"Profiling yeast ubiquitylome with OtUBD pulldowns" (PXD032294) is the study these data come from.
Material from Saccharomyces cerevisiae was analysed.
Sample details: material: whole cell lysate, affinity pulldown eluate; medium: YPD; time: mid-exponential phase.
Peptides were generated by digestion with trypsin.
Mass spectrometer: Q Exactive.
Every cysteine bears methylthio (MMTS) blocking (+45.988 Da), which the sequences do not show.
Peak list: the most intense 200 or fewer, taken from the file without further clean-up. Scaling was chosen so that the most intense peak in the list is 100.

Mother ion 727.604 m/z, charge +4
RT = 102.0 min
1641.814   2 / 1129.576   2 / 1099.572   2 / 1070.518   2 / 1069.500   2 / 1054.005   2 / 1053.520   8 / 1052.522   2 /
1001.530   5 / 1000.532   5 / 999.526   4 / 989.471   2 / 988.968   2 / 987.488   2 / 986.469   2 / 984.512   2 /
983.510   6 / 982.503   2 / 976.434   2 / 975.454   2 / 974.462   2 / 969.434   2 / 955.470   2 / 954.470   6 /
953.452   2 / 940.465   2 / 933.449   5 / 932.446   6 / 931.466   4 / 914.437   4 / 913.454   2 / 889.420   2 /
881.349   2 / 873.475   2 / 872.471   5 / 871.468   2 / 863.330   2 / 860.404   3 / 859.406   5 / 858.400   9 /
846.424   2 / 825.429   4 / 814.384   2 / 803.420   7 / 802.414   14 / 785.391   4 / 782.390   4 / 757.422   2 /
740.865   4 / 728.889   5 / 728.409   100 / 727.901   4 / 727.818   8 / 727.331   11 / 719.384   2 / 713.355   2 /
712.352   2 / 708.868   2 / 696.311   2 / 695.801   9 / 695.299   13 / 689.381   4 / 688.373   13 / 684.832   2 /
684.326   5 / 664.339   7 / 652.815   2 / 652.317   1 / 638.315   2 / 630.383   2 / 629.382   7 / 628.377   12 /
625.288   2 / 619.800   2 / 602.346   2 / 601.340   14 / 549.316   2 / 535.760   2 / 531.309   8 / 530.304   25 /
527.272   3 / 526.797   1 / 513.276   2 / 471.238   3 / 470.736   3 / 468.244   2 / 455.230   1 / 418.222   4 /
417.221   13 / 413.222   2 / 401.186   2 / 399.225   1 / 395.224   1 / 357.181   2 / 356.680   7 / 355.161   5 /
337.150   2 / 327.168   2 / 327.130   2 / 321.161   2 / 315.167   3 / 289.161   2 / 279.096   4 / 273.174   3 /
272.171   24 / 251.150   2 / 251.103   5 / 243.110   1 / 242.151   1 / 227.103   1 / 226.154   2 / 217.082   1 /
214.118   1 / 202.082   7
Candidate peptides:
1) KNFHNAIDEFSTKEDSLENSALQNR (99%)
PTMs: none
Monoisotopic mass: 2906.3795 Da
Intensity explained: 29%
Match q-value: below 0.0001
Source protein: Phospholipid-transporting ATPase DNF2 (DNF2, Q12675)
Organism: Saccharomyces cerevisiae
Measured neutral mass: 2906.387 Da
Peaks accounted for:
* 289.16 = y2 +NR
* 417.22 = y3 +Q
* 530.30 = y4 +L
* 601.34 = y5 +A
* 688.37 = y6 +S
* 802.41 = y7 +N
* 931.47 = y8 +E
* 846.42 = y15(2+)
* 527.27 = b4
* 321.16 = b5(2+) +N
* 712.35 = b6 +A
* 356.68 = b6(2+)
* 825.43 = b7 +I
* 413.22 = b7(2+)
* 940.47 = b8 +D
* 470.74 = b8(2+)
* 1069.50 = b9 +E
* 988.97 = b17(2+)
* 513.28 = y4-NH3
* 785.39 = y7-NH3
* 913.45 = y8-H2O
* 914.44 = y8-NH3
* 975.45 = y17-H2O(2+)
* 357.18 = b6(2+) isotope
* 418.22 = y3 isotope
* 471.24 = b8(2+) isotope
* 531.31 = y4 isotope
* 602.35 = y5 isotope
* 689.38 = y6 isotope
* 803.42 = y7 isotope
* 989.47 = b17(2+) isotope